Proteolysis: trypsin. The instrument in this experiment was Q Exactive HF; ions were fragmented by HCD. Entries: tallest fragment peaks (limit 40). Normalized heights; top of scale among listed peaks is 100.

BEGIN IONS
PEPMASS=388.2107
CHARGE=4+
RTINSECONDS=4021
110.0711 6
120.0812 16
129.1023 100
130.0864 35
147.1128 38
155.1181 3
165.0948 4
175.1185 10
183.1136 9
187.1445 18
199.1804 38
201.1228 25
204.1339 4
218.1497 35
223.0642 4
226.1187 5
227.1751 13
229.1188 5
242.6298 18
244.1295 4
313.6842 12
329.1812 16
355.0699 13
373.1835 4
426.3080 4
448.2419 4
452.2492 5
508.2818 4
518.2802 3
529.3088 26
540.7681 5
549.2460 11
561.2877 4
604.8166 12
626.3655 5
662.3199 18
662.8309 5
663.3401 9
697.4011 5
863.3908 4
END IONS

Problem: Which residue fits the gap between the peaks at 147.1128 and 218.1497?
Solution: Gap of 71.0369 observed, consistent with residue mass 71.0371 for alanine (A).

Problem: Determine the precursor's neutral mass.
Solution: It is 1548.814 Da, since (m/z − 1.00728) × 4 gives that value.

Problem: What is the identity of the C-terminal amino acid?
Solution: Lysine, symbol K.

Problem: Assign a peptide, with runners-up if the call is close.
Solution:
1. LLDKYRPESTEAK (0.99)

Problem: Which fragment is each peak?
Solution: y(1)-H2O (129.1023); y(1)-NH3 (130.0864); y(1) (147.1128); y(3)-H2O++ (165.0948); a(2) (199.1804); y(2)-NH3 (201.1228); y(2) (218.1497); b(2) (227.1751); int(LD) (229.1188); int(DK) (244.1295); y(3)-H2O (329.1812); y(4) (448.2419); b(8)++ (508.2818); y(9)++ (540.7681); y(10)++ (604.8166)

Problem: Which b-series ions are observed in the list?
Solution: b2 and b8.

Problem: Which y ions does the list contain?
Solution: y1, y2, y4, y9 and y10.